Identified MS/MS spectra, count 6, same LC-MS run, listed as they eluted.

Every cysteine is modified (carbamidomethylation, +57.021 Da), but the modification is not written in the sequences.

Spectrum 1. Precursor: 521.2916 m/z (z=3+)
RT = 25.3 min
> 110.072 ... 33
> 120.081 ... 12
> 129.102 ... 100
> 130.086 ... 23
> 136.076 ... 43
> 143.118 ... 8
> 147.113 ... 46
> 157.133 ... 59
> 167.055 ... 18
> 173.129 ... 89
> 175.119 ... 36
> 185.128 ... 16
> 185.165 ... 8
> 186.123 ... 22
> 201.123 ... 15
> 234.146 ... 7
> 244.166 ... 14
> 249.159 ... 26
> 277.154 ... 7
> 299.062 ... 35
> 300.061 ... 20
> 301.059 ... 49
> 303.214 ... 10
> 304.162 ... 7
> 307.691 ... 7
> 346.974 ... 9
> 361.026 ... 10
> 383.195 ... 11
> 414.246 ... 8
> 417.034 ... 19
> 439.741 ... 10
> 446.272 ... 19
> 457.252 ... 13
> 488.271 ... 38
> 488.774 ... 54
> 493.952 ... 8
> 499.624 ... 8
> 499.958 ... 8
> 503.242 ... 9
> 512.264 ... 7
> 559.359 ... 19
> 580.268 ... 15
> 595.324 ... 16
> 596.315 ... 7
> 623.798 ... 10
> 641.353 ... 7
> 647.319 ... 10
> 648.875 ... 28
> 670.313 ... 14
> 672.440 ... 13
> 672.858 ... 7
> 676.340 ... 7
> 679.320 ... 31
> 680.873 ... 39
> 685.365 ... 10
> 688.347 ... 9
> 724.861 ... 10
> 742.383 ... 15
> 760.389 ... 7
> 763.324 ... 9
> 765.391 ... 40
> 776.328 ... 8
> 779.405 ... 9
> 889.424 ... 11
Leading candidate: SIDRVNGM[Oxidation]LLNGKK isolated at M+1 (confidence 99%)
Modifications: oxidation on M8 | Matched intensity: 35% | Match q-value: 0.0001
Ions assigned:
129.10: y1-H2O
130.09: y1-NH3
147.11: y1
173.13: a2
201.12: b2
277.15: b5-H2O²⁺
446.27: y4
499.62: parent-CH4SO³⁺
499.96: parent-CH4SO³⁺ M+1
559.36: y5
648.88: y12-CH4SO²⁺
672.44: y6
680.87: y12²⁺
685.37: b6
742.38: b7
889.42: b8

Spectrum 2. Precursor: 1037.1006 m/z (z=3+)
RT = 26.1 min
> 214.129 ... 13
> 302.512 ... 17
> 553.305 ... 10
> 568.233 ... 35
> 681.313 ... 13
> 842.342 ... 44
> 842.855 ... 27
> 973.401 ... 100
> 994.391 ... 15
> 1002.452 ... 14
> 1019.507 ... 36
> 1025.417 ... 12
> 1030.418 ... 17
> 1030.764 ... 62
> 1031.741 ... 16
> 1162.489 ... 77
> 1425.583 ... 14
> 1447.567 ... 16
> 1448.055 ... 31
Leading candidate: GRPLEGCRHECESDFDCPSHLSCSSK isolated at M+2 (confidence 90%)
Modifications: only the fixed ones | Matched intensity: 70% | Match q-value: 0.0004
Ions assigned:
214.13: b2
553.31: b5
568.23: y5
681.31: y6
842.34: b14²⁺
973.40: b16²⁺
1002.45: y9
1030.42: parent-H2O³⁺
1030.76: parent-NH3³⁺
1162.49: y10
1447.57: y24²⁺

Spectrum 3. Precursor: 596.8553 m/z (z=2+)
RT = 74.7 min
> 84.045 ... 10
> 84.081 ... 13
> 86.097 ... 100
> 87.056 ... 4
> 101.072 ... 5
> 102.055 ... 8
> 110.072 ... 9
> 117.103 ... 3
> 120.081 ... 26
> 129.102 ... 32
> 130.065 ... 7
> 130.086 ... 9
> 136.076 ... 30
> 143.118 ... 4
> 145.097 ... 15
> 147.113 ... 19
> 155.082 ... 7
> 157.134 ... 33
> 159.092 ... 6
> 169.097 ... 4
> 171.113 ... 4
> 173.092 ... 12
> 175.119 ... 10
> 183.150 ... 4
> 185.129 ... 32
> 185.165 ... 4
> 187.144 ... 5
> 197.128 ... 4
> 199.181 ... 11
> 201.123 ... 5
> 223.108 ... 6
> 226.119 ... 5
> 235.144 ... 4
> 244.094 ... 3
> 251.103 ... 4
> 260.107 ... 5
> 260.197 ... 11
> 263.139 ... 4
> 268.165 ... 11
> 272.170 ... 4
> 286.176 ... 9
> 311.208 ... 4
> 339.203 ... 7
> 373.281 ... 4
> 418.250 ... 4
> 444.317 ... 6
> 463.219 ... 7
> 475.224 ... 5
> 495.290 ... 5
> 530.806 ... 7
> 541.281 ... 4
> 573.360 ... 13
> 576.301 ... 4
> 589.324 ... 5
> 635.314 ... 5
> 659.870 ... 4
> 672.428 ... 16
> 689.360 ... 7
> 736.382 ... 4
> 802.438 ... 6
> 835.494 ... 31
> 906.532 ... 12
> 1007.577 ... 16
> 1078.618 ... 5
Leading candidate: LATAYVEAILK isolated at M+1 (confidence 99%)
Modifications: none | Matched intensity: 72% | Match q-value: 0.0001
Ions assigned:
84.05: E-H2O immonium
84.08: K-NH3 immonium
86.10: L/I immonium
102.06: E immonium
129.10: y1-H2O
130.09: y1-NH3
136.08: Y immonium
145.10: int. AT-CO
147.11: y1
155.08: int. AT-H2O
157.13: a2
173.09: int. AT
185.13: b2
235.14: int. YV-CO
260.20: y2
263.14: int. YV
268.17: b3-H2O
286.18: b3
339.20: b4-H2O
373.28: y3
418.25: y7²⁺
444.32: y4
463.22: int. AYVE
495.29: y9-H2O²⁺
530.81: y10-H2O²⁺
573.36: y5
672.43: y6
835.49: y7
906.53: y8
1007.58: y9
1078.62: y10

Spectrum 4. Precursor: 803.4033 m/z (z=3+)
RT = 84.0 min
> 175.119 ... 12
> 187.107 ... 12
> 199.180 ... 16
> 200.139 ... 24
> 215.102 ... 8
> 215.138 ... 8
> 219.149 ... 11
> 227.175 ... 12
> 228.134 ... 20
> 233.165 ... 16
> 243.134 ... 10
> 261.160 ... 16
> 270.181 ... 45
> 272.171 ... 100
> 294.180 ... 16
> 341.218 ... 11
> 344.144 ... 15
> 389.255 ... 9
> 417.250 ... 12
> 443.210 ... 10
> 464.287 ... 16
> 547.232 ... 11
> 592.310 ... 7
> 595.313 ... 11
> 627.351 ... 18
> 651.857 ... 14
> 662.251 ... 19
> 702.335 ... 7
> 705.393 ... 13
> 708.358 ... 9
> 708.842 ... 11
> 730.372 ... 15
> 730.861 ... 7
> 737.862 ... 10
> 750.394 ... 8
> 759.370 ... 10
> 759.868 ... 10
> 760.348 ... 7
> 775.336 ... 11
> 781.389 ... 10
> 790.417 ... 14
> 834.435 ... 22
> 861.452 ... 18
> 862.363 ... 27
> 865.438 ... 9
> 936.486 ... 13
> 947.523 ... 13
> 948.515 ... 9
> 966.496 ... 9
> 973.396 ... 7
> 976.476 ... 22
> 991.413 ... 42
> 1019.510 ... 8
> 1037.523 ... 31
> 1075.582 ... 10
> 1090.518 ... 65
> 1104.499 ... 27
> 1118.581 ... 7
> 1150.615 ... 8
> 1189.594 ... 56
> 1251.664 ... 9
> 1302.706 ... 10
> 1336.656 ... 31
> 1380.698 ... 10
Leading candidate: KAGTYALELQNLIESIDCDPR isolated at M+2 (confidence 99%)
Modifications: only the fixed ones | Matched intensity: 36% | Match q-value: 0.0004
Ions assigned:
175.12: y1
200.14: b2
272.17: y2
341.22: int. NLI
547.23: y4
592.31: b6
595.31: b11²⁺
651.86: b12²⁺
662.25: y5
705.39: b7
775.34: y6
834.44: b8
862.36: y7
947.52: b9
973.40: y8-H2O
991.41: y8
1075.58: b10
1104.50: y9
1302.71: b12

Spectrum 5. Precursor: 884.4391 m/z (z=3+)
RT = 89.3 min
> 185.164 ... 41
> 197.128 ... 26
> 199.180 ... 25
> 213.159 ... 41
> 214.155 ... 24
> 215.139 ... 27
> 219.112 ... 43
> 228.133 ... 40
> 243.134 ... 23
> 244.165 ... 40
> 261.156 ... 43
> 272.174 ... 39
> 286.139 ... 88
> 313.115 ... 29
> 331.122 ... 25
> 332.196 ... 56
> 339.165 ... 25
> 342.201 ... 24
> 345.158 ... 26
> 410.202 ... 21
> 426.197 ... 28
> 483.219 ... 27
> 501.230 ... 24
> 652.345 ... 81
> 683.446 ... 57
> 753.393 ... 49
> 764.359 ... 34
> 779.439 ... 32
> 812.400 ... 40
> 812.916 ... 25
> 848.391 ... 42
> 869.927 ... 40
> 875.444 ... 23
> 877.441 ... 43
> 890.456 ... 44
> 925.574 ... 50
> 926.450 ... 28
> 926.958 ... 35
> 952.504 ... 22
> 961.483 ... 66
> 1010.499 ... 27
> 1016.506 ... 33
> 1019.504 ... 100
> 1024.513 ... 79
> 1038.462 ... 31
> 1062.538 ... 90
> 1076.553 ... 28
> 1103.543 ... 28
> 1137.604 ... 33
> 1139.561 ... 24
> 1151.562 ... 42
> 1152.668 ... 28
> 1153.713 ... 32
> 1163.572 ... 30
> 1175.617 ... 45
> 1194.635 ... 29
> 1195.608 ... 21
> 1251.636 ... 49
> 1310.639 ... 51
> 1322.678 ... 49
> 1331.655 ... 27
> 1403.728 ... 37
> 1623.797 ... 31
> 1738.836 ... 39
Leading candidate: AVDAGSIWIN[Deamidated]GYDLLTAHTPFGGFK (confidence 98%)
Modifications: deamidation on N10 | Matched intensity: 40% | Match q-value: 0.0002
Ions assigned:
286.14: b3
331.12: int. DAGS
339.17: b4-H2O
342.20: int. DLL
483.22: b6-H2O
501.23: b6
652.35: y6
753.39: y7
812.40: y15²⁺
869.93: y16²⁺
890.46: y8
926.45: y17²⁺
926.96: y17²⁺ M+1
961.48: y9
1010.50: b10-H2O
1019.50: y18²⁺
1062.54: y10
1139.56: y21-NH3²⁺
1175.62: y11
1403.73: y13
1623.80: y15
1738.84: y16

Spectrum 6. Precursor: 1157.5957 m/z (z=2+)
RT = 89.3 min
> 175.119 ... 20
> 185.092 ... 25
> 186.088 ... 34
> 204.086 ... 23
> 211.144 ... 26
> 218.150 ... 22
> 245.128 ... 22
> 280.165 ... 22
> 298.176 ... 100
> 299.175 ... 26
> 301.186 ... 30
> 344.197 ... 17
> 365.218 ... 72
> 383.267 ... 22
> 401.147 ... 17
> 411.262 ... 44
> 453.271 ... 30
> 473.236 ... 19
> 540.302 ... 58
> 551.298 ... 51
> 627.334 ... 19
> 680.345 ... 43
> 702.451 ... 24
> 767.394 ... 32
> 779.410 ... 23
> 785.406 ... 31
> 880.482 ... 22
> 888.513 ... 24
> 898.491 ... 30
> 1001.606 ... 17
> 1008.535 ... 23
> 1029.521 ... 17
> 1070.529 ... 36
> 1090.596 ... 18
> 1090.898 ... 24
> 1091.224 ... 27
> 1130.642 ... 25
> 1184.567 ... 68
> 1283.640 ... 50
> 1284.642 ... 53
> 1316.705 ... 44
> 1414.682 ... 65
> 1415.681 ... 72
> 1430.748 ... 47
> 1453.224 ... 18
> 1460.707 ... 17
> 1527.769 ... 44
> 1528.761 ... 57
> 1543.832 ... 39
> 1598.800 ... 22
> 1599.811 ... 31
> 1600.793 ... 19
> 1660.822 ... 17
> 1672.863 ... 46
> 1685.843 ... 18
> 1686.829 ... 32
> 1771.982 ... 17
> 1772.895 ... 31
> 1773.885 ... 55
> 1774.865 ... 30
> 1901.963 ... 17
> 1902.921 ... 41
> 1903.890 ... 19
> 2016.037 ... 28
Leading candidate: SPLLESSALMVNGSFVEWFAK isolated at M+2 (confidence 99%)
Modifications: none | Matched intensity: 58% | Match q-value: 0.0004
Ions assigned:
185.09: b2
211.14: int. PL
218.15: y2
280.17: b3-H2O
298.18: b3
344.20: int. LMV
365.22: y3
383.27: a4
411.26: b4
453.27: int. PLLE
540.30: b5
551.30: y4
627.33: b6
680.35: y5
767.39: b8-H2O
779.41: y6
785.41: b8
880.48: b9-H2O
898.49: b9
1029.52: b10
1070.53: y9
1184.57: y10
1283.64: y11
1284.64: y11 M+1
1414.68: y12
1415.68: y12 M+1
1527.77: y13
1528.76: y13 M+1
1598.80: y14
1599.81: y14 M+1
1685.84: y15

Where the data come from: The biological material was derived from Nasonia vitripennis. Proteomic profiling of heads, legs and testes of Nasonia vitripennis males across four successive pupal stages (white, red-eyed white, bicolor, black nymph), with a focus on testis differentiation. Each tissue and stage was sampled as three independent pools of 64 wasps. Cleavage enzyme: trypsin. Instrument for these spectra: Q Exactive HF.